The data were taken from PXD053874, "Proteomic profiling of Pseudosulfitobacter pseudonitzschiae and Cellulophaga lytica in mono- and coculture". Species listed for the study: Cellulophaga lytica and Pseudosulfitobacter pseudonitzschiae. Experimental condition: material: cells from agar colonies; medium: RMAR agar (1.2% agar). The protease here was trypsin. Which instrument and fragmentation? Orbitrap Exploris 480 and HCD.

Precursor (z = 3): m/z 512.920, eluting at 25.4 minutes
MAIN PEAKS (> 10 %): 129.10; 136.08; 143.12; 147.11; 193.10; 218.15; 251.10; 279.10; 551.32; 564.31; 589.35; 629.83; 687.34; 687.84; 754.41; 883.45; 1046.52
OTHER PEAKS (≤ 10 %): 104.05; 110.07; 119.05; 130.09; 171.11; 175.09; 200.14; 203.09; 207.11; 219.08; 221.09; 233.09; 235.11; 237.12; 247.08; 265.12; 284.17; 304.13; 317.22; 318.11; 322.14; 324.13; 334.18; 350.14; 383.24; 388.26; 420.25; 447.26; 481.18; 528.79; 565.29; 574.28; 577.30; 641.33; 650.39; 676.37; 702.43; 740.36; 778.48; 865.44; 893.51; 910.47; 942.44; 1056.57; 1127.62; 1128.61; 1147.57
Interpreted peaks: 147.11 = y1 +K, 218.15 = y2 +A, 317.22 = y3 +V, 388.26 = y4 +A, 551.32 = y5 +Y, 650.39 = y6 +V, 778.48 = y7 +K, 893.51 = y8 +D, 447.26 = y8^2, 1056.57 = y9 +Y, 528.79 = y9^2, 1127.62 = y10 +A, 564.31 = y10^2, 629.83 = y11^2 +M, 687.34 = y12^2 +D, 279.10 = b2 +YD, 481.18 = b4 +MA, 129.10 = y1-H2O, 130.09 = y1-NH3, 200.14 = y2-H2O, 251.10 = a2, 143.12 = int. AV-CO, 171.11 = int. AV, 175.09 = int. MA-CO, 203.09 = int. MA, 207.11 = int. AY-CO, 219.08 = int. DM-CO, 235.11 = int. AY, 247.08 = int. DM, 318.11 = int. DMA, 334.18 = int. VYA, 350.14 = int. AYD, 104.05 = imm(M), 136.08 = imm(Y), 687.84 = y12^2 M+1
ID: YDMAYDKVYAVAK (near certain)
Modifications: none
Calculated mass: 1535.7330 Da
Explained intensity: 69%
Bonds covered: 12 of 12
Source protein: Polyribonucleotide nucleotidyltransferase (pnp, F0RB86)
Protein positions: 249-261
Organism: Cellulophaga lytica
Cleavage: one end was not made by the enzyme